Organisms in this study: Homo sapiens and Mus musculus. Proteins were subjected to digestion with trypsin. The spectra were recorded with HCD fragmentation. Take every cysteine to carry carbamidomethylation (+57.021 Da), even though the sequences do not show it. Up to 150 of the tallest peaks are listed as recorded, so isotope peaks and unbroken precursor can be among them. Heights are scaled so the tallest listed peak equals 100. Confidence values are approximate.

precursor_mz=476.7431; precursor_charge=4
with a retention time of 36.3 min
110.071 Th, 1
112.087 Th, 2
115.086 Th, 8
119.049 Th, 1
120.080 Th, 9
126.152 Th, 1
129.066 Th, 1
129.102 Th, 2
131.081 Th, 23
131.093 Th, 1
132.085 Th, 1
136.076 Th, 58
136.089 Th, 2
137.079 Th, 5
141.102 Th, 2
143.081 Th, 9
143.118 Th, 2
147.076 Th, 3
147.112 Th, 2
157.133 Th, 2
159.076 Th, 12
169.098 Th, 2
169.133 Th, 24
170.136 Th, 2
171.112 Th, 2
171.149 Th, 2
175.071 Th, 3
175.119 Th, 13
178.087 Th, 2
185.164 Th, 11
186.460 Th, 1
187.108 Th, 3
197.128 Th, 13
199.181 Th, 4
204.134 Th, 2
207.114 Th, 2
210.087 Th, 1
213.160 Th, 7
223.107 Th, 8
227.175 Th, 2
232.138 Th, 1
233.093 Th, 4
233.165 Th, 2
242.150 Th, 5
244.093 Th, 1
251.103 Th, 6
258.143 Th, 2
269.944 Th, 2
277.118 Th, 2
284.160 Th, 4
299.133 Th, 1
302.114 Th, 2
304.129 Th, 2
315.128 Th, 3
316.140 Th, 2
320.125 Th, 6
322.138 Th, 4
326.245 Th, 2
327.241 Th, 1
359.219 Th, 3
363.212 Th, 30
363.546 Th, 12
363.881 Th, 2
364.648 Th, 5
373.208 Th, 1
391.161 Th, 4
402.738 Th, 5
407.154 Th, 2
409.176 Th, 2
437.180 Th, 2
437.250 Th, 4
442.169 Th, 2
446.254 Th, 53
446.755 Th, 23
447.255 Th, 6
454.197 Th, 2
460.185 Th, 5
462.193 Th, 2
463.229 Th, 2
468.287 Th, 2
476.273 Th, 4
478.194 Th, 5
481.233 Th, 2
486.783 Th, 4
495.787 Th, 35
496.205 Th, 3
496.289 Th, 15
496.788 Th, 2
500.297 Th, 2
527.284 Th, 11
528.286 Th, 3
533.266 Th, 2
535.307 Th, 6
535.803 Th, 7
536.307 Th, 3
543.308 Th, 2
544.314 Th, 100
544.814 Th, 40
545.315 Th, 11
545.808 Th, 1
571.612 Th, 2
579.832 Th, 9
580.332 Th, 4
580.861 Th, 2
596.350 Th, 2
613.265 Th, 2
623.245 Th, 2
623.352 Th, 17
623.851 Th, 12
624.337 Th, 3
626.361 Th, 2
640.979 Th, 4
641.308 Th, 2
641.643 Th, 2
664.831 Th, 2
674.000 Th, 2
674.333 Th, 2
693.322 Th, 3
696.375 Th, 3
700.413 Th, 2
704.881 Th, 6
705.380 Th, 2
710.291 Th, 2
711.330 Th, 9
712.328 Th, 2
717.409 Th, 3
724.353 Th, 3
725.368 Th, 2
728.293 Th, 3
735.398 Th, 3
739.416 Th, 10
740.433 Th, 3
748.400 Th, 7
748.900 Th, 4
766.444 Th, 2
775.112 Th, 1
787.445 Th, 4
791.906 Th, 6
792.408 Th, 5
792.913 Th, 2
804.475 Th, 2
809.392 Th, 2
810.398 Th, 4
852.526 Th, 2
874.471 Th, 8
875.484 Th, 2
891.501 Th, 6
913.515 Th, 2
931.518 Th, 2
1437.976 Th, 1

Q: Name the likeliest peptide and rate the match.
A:
* SAYSSYSAPVSSSLSVRR (prob. 0.99)

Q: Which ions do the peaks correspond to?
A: imm R-NH3 = 112.087 | a2 = 131.081 | a2 13C = 132.085 | imm Y = 136.076 | imm Y 13C = 137.079 | internal-AP-CO = 141.102 | internal-SS-CO = 147.076 | b2 = 159.076 | internal-AP = 169.098 | internal-PV-CO = 169.133 | internal-PV-CO 13C = 170.136 | internal-SS = 175.071 | y1 = 175.119 | internal-VS = 187.108 | internal-PV = 197.128 | internal-YS-CO = 223.107 | internal-YS-H2O = 233.093 | internal-YS = 251.103 | internal-PVS = 284.160 | b3-H2O = 304.129 | b3 = 322.138 | y6++ = 359.219 | y10+++ = 363.212 | y10+++ 13C = 363.546 | y10+++ 13C2 = 363.881 | b4-H2O = 391.161 | y7++ = 402.738 | b4 = 409.176 | y8-H2O++ = 437.250 | y8++ = 446.254 | y8++ 13C = 446.755 | y8++ 13C2 = 447.255 | y9-H2O++ = 486.783 | y9++ = 495.787 | b5 = 496.205 | y9++ 13C = 496.289 | y9++ 13C2 = 496.788 | y4-NH3 = 500.297 | y10-H2O++ = 535.307 | y10-NH3++ = 535.803 | y10-NH3++ 13C = 536.307 | y10++ = 544.314 | y10++ 13C = 544.814 | y10++ 13C2 = 545.315 | y11++ = 579.832 | y11++ 13C = 580.332 | y12++ = 623.352 | y12++ 13C = 623.851 | y6-NH3 = 700.413 | y13++ = 704.881 | y13++ 13C = 705.380 | b7-H2O = 728.293 | y14++ = 748.400 | y14++ 13C = 748.900 | y7-NH3 = 787.445 | y15++ = 791.906 | y15++ 13C = 792.408 | y15++ 13C2 = 792.913 | y7 = 804.475 | y8-NH3 = 874.471 | y8 = 891.501